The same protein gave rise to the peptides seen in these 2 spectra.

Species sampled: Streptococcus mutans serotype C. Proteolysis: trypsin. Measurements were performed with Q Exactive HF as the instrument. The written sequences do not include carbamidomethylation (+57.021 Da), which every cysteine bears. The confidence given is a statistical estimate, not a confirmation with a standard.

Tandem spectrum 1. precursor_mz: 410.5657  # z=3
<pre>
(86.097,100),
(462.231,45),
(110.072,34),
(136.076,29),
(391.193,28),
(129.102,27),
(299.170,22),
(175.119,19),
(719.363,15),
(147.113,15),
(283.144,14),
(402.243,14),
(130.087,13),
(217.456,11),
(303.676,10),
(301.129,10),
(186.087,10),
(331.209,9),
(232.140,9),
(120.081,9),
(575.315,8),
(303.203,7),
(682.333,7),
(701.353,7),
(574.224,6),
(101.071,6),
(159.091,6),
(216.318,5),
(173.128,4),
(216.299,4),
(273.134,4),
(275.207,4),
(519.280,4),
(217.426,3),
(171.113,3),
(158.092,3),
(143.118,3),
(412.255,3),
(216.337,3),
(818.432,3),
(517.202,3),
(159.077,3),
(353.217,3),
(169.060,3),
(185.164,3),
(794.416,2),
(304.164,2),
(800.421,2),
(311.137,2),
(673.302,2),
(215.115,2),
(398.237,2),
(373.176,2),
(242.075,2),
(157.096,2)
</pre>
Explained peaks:
175.119 y(1) +R
304.164 y(2) +E
391.193 y(3) +S
462.231 y(4) +A
575.315 y(5) +L
719.363 y(7) +GS
818.432 y(8) +V
171.113 b(2) +IG
299.170 b(3) +Q
412.255 b(4) +L
158.092 y(1)-NH3
701.353 y(7)-H2O
800.421 y(8)-H2O
143.118 a(2)
129.102 VG-CO internal
157.096 VG internal
159.077 AS internal
186.087 GQ internal
398.237 GQLV internal
86.097 imm. L/I
101.071 imm. Q
Hits:
1. IGQLVGSLASER	0.99

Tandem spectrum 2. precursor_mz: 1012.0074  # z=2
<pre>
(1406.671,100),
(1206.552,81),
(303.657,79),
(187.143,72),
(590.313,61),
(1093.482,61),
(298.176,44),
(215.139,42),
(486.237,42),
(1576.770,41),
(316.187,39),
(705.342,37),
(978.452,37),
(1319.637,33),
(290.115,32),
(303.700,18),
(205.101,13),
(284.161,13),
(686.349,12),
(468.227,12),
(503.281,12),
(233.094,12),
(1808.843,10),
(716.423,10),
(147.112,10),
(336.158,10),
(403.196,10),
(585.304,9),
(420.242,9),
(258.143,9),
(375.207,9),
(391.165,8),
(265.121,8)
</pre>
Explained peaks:
147.112 y(1) +K
503.281 y(4) +NIE
590.313 y(5) +S
705.342 y(6) +D
978.452 y(8) +CI
1093.482 y(9) +D
1206.552 y(10) +L
1319.637 y(11) +L
1406.671 y(12) +S
1576.770 y(14) +GI
1808.843 y(16) +TM
215.139 b(2) +TI
316.187 b(3) +T
258.143 y(2)-H2O
298.176 b(3)-H2O
486.237 b(5)-H2O
686.349 b(7)-H2O
187.143 a(2)
205.101 TM-CO internal
233.094 TM internal
290.115 TMG internal
Hits:
1. TITMGISLLDCIDSNIEK	0.99

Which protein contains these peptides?
UPF0210 protein SMU_73 (SMU_73, Q8DWH7).

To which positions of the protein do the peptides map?
TITMGISLLDCIDSNIEK (22-39), IGQLVGSLASER (248-259).

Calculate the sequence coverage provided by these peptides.
Residues covered: 30; residues in the protein: 445; coverage: 7%.